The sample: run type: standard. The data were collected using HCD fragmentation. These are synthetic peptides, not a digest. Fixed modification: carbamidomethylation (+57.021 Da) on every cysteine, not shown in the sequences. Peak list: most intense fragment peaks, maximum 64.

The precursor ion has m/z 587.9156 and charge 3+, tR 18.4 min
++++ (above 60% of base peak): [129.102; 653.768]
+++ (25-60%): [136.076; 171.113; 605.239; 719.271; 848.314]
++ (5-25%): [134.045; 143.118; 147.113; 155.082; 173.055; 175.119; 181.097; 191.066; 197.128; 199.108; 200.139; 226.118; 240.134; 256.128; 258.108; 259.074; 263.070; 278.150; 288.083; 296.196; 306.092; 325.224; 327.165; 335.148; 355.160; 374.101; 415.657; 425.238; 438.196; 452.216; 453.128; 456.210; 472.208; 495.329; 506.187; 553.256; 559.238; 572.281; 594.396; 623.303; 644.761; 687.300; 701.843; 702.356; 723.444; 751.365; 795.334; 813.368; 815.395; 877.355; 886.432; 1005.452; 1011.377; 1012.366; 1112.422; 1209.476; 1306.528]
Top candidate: TPGAEPPTYECSHCR
Conf.: 0.99
Other possibilities: nothing close
Chemical formula: C72H108N22O26S2; Theoretical neutral mass: 1760.7247 Da; Precursor error: +0.2 ppm; Explained intensity: 56%; Bond coverage: 13 of 14
Explained peaks:
136.076	imm(Y)
155.082	int(PG)
171.113	a(2)
175.119	y(1)
181.097	b(2)-H2O
199.108	b(2)
226.118	int(PGA)
256.128	b(3)
258.108	int(GAE)
327.165	b(4)
335.148	y(2)
355.160	int(PGAE)
415.657	y(6)-H2O^2
438.196	b(5)-H2O
452.216	int(PGAEP)
456.210	b(5)
472.208	y(3)
506.187	y(7)^2
553.256	b(6)
559.238	y(4)
605.239	y(9)^2
644.761	y(10)-H2O^2
653.768	y(10)^2
719.271	y(5)
751.365	b(8)
848.314	y(6)
1011.377	y(7)
1112.422	y(8)
1209.476	y(9)
1306.528	y(10)